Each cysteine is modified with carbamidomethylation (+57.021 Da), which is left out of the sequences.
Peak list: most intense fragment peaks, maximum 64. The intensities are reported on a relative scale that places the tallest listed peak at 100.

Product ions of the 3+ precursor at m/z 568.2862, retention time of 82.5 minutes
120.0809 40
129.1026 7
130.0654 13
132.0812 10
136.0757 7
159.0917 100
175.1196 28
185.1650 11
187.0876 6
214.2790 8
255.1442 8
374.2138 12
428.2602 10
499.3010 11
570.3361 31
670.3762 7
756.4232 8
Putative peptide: CGAVM(+15.99)VEALWAAGVPR [good]
PTMs: oxidation on M5
Calculated mass: 1701.8331 Da
Error: +2.2 ppm
Intensity explained: 62%
Bond coverage: 5 of 15
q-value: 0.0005
Order not fixed by the main ion series: C1-L9, G13-P15
Fragment assignments: {"W immonium": 159.0917, "y6": 570.3361, "y1": 175.1196, "y5": 499.3010, "y4": 428.2602, "y2-NH3": 255.1442, "y7": 756.4232}

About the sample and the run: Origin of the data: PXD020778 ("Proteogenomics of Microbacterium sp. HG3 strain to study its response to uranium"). Sample from Microbacterium sp. Sample details: strain: HG3. Protease used: trypsin. Instrument used: Q Exactive HF.